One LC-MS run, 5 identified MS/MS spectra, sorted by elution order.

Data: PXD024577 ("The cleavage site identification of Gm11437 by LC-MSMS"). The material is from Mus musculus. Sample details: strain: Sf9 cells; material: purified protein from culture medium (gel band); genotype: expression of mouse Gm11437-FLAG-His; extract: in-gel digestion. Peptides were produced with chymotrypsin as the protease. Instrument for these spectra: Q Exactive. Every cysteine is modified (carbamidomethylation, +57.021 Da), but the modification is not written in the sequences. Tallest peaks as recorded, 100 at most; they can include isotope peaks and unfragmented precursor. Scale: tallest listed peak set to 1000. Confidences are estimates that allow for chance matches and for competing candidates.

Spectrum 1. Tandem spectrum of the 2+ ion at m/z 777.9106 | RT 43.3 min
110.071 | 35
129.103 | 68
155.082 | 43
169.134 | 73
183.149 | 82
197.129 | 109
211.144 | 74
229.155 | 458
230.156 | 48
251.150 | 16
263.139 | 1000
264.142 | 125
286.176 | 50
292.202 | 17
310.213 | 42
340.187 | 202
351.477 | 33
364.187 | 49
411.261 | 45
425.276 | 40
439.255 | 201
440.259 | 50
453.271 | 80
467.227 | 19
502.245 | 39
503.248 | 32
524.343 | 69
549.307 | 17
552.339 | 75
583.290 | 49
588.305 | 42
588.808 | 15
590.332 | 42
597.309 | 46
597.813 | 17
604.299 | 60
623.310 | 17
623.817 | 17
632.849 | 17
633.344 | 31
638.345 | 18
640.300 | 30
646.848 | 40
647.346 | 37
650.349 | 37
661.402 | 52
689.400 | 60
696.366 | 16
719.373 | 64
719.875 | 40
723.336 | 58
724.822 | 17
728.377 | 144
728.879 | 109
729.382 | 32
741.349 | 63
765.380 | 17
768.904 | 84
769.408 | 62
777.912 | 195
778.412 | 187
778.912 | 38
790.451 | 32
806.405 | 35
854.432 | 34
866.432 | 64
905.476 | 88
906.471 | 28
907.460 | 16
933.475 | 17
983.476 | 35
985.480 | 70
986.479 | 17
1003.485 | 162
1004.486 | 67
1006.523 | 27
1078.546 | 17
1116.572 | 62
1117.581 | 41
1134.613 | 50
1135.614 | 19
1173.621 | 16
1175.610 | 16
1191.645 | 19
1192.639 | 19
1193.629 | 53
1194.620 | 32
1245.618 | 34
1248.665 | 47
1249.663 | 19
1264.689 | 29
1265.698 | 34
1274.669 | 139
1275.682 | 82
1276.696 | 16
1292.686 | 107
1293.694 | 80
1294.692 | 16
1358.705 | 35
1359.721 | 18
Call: VPLEIHTDTKGTPF (firm)
Mods: none | Elemental formula: C71H111N17O22 | Protein: Uncharacterized protein C17orf78 homolog (Gm11437, Q5QR91) | Protein's organism: Mus musculus
Identified fragments: 110.071: immonium H; 169.134: a2; 183.149: internal-PL-CO; 197.129: b2; 211.144: internal-PL; 251.150: internal-IH; 263.139: y2; 264.142: y2 13C; 292.202: b3-H2O; 310.213: b3; 340.187: internal-PLE; 364.187: y3; 411.261: a4; 439.255: b4; 440.259: b4 13C; 453.271: internal-PLEI; 467.227: internal-IHTD; 502.245: y9^2+; 524.343: a5; 549.307: y5; 552.339: b5; 590.332: internal-PLEIH; 623.310: y11^2+; 623.817: y11^2+ 13C; 646.848: b12^2+; 647.346: b12^2+ 13C; 650.349: y6; 661.402: a6; 689.400: b6; 719.373: y13-H2O^2+; 719.875: y13-H2O^2+ 13C; 728.377: y13^2+; 728.879: y13^2+ 13C; 729.382: y13^2+ 13C2; 765.380: y7; 768.904: precursor-H2O^2+; 769.408: precursor-H2O^2+ 13C; 777.912: precursor^2+; 778.412: precursor^2+ 13C; 778.912: precursor^2+ 13C2; 790.451: b7; 866.432: y8; 905.476: b8; 985.480: y9-H2O; 986.479: y9-H2O 13C; 1003.485: y9; 1004.486: y9 13C; 1006.523: b9; 1116.572: y10; 1117.581: y10 13C; 1134.613: b10; 1135.614: b10 13C; 1173.621: b11-H2O; 1191.645: b11; 1192.639: b11 13C; 1245.618: y11; 1264.689: a12; 1265.698: a12 13C; 1274.669: b12-H2O; 1275.682: b12-H2O 13C; 1276.696: b12-H2O 13C2; 1292.686: b12; 1293.694: b12 13C; 1294.692: b12 13C2; 1358.705: y12

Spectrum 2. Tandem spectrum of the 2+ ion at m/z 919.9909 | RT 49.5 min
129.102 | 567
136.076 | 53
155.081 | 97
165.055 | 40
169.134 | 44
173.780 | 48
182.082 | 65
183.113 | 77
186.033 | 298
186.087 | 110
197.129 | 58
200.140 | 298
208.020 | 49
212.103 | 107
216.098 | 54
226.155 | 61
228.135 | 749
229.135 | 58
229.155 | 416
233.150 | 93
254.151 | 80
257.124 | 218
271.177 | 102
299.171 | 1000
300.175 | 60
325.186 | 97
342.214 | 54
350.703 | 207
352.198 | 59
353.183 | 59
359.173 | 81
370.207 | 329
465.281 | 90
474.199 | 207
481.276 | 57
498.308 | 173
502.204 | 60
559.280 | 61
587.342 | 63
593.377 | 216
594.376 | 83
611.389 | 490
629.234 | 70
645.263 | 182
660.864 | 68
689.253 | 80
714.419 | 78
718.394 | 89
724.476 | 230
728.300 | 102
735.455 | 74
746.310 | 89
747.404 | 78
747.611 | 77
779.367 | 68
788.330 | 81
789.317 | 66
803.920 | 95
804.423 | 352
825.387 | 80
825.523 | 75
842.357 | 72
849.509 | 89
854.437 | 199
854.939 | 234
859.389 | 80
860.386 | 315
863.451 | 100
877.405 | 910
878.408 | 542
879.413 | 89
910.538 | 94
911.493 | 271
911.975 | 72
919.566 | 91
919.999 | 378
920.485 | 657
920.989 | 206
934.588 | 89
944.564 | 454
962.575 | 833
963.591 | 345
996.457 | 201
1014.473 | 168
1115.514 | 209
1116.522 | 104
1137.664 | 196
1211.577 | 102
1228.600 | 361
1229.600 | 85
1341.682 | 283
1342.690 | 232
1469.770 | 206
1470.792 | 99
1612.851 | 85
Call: INAAKIITHPNFN[Deamidated]GNTL (firm)
Mods: deamidation on N13 | Elemental formula: C82H131N23O25 | Protein: Trypsin (P00761) | Protein's organism: Sus scrofa
Identified fragments: 186.087: internal-NA; 200.140: a2; 212.103: internal-PN; 216.098: internal-NT; 228.135: b2; 233.150: y2; 257.124: internal-NAA; 271.177: a3; 299.171: b3; 300.175: b3 13C; 342.214: a4; 352.198: b4-H2O; 353.183: b4-NH3; 359.173: internal-PNF; 370.207: b4; 465.281: internal-IITH; 474.199: internal-PNFN[Deamidated]; 481.276: b5-NH3; 498.308: b5; 587.342: b11^2+; 593.377: b6-H2O; 594.376: b6-H2O 13C; 611.389: b6; 645.263: internal-PNFN[Deamidated]GN; 718.394: b13^2+; 724.476: b7; 803.920: b15^2+; 825.523: b8; 854.437: b16^2+; 854.939: y16-NH3^2+; 859.389: y8-H2O; 860.386: y8-NH3; 863.451: y16^2+; 877.405: y8; 878.408: y8 13C; 879.413: y8 13C2; 911.493: precursor-NH3^2+; 919.999: precursor^2+; 934.588: a9; 944.564: b9-H2O; 962.575: b9; 996.457: y9-H2O; 1014.473: y9; 1115.514: y10; 1116.522: y10 13C; 1211.577: y11-NH3; 1228.600: y11; 1229.600: y11 13C; 1341.682: y12; 1342.690: y12 13C; 1469.770: y13

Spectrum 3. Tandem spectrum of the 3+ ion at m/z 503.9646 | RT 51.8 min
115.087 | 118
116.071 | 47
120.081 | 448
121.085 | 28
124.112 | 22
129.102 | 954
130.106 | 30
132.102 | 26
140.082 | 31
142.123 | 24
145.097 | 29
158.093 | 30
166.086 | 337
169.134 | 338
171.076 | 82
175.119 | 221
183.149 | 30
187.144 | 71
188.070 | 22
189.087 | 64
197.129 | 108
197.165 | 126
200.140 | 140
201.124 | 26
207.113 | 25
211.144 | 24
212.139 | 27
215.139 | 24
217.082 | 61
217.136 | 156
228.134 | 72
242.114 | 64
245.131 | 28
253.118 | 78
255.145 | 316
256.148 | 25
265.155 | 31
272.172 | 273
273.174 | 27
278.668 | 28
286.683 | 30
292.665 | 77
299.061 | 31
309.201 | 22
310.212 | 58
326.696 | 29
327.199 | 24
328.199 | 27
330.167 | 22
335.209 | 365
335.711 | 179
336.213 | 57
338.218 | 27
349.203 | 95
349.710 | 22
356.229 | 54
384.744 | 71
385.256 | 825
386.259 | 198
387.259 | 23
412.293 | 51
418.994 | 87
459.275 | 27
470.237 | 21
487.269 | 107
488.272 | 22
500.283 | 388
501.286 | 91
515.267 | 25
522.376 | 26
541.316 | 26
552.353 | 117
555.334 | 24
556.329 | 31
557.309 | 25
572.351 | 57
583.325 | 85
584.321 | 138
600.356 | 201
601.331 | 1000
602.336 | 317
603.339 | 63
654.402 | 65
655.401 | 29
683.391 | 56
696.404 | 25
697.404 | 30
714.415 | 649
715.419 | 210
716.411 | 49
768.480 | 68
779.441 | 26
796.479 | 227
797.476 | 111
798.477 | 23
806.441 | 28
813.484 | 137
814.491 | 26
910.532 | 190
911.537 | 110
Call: IMKNLPVITDLPR (firm)
Mods: none | Elemental formula: C68H120N18O18S | Protein: Uncharacterized protein C17orf78 homolog (Gm11437, Q5QR91) | Protein's organism: Mus musculus
Identified fragments: 158.093: y1-NH3; 169.134: internal-PV-CO; 175.119: y1; 183.149: internal-LP-CO; 187.144: internal-IT-CO; 189.087: internal-TD-CO; 197.129: internal-PV; 200.140: internal-NL-CO; 211.144: internal-LP; 215.139: internal-IT; 217.082: internal-TD; 217.136: a2; 228.134: internal-NL; 245.131: b2; 255.145: y2-NH3; 256.148: y2-NH3 13C; 272.172: y2; 273.174: y2 13C; 310.212: internal-LPV; 330.167: internal-ITD; 349.203: b6^2+; 356.229: internal-KNL; 385.256: y3; 386.259: y3 13C; 387.259: y3 13C2; 459.275: a4; 487.269: b4; 488.272: b4 13C; 500.283: y4; 501.286: y4 13C; 583.325: b5-NH3; 600.356: b5; 601.331: y5; 602.336: y5 13C; 603.339: y5 13C2; 696.404: y6-H2O; 697.404: b6; 714.415: y6; 715.419: y6 13C; 768.480: a7; 796.479: b7; 797.476: b7 13C; 798.477: b7 13C2; 813.484: y7; 814.491: y7 13C; 910.532: y8; 911.537: y8 13C

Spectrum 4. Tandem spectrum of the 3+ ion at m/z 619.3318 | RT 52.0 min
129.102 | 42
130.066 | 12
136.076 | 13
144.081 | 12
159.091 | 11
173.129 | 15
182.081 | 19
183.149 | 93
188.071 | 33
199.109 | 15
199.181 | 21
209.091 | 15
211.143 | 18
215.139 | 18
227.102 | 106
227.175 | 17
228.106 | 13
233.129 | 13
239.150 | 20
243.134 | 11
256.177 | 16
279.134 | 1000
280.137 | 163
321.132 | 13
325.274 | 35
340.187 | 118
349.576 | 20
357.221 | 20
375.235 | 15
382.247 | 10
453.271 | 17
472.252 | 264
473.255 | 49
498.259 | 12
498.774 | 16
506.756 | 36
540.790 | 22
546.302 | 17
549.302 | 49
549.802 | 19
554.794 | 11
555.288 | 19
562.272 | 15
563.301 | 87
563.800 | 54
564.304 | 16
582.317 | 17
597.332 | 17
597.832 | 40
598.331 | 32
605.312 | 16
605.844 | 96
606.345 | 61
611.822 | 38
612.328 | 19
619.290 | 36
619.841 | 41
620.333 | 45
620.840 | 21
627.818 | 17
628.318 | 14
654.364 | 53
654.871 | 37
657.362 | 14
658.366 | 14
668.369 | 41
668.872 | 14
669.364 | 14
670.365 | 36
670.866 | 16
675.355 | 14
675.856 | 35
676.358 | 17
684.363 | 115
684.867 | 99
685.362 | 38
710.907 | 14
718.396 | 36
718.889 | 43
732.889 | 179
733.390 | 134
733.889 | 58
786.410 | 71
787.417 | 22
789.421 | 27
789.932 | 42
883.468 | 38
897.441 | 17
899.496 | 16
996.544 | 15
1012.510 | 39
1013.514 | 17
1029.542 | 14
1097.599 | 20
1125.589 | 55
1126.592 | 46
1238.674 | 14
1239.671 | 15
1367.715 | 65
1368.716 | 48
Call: VRTN[Deamidated]GKEPELLEPIPY (firm)
Mods: deamidation on N4 | Elemental formula: C84H134N20O27 | Protein: Large ribosomal subunit protein eL21 (Rpl21, O09167) | Protein's organism: Mus musculus
Identified fragments: 136.076: immonium Y; 182.081: y1; 183.149: internal-PI-CO; 199.109: internal-EP-CO; 199.181: internal-LL-CO; 209.091: internal-EP-H2O; 211.143: internal-PI; 215.139: internal-EL-CO; 227.102: internal-EP; 227.175: internal-LL; 228.106: internal-EP 13C; 239.150: b2-NH3; 243.134: internal-EL; 256.177: b2; 279.134: y2; 280.137: y2 13C; 340.187: internal-PEL; 357.221: b3; 453.271: internal-PELL; 472.252: b4; 473.255: b4 13C; 506.756: b9^2+; 563.301: b10^2+; 563.800: b10^2+ 13C; 564.304: b10^2+ 13C2; 582.317: internal-PELLE; 657.362: b6; 675.355: b12-H2O^2+; 675.856: b12-NH3^2+; 676.358: b12-NH3^2+ 13C; 684.363: b12^2+; 684.867: b12^2+ 13C; 685.362: b12^2+ 13C2; 732.889: b13^2+; 733.390: b13^2+ 13C; 733.889: b13^2+ 13C2; 786.410: b7; 787.417: b7 13C; 883.468: b8; 1012.510: b9; 1013.514: b9 13C; 1097.599: a10; 1125.589: b10; 1126.592: b10 13C; 1238.674: b11; 1239.671: b11 13C; 1367.715: b12; 1368.716: b12 13C

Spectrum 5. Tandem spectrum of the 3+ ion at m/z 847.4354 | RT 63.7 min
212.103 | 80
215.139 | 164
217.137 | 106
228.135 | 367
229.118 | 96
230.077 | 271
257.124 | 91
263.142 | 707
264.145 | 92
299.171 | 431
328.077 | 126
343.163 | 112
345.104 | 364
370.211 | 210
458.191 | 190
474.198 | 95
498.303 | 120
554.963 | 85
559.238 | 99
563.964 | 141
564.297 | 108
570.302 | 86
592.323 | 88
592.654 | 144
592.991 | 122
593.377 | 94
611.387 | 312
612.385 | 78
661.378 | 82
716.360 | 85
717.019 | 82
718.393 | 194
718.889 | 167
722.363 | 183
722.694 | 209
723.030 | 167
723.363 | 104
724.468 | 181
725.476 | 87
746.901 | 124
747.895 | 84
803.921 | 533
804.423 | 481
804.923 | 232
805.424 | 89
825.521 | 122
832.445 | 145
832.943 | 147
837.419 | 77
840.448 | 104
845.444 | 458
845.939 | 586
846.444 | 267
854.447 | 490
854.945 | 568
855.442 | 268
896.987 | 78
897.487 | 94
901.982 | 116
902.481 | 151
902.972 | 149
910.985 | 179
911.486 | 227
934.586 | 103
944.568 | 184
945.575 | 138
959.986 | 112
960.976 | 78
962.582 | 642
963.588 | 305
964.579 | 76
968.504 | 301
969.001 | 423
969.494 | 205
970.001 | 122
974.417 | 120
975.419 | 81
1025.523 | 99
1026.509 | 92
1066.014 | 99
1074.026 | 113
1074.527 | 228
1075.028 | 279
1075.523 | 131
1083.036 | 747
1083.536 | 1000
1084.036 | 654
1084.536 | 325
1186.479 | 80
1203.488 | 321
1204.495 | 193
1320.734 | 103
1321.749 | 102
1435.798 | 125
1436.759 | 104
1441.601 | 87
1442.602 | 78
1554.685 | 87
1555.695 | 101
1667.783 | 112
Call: INAAKIITHPNFN[Deamidated]GNTLDNDIML (firm)
Mods: deamidation on N13 | Elemental formula: C111H178N30O36S | Protein: Trypsin (P00761) | Protein's organism: Sus scrofa
Identified fragments: 212.103: internal-PN; 215.139: internal-IT; 228.135: b2; 229.118: internal-LD; 230.077: internal-DN; 257.124: internal-NAA; 263.142: y2; 264.145: y2 13C; 299.171: b3; 343.163: internal-LDN; 345.104: internal-DND; 370.211: b4; 458.191: internal-LDND; 474.198: internal-PNFN[Deamidated]; 498.303: b5; 593.377: b6-H2O; 611.387: b6; 612.385: b6 13C; 718.393: b13^2+; 718.889: b13^2+ 13C; 724.468: b7; 725.476: b7 13C; 746.901: b14^2+; 803.921: b15^2+; 804.423: b15^2+ 13C; 804.923: b15^2+ 13C2; 805.424: b15^2+ 13C3; 825.521: b8; 845.444: b16-H2O^2+; 845.939: b16-H2O^2+ 13C; 846.444: b16-H2O^2+ 13C2; 854.447: b16^2+; 854.945: b16^2+ 13C; 855.442: b16^2+ 13C2; 901.982: b17-H2O^2+; 902.481: b17-NH3^2+; 910.985: b17^2+; 911.486: b17^2+ 13C; 934.586: a9; 944.568: b9-H2O; 945.575: b9-H2O 13C; 959.986: b18-NH3^2+; 962.582: b9; 963.588: b9 13C; 968.504: b18^2+; 969.001: b18^2+ 13C; 969.494: b18^2+ 13C2; 970.001: b18^2+ 13C3; 1025.523: b19^2+; 1074.026: b20-H2O^2+; 1074.527: b20-NH3^2+; 1075.028: b20-NH3^2+ 13C; 1075.523: b20-NH3^2+ 13C2; 1083.036: b20^2+; 1083.536: b20^2+ 13C; 1084.036: b20^2+ 13C2; 1084.536: b20^2+ 13C3; 1320.734: b12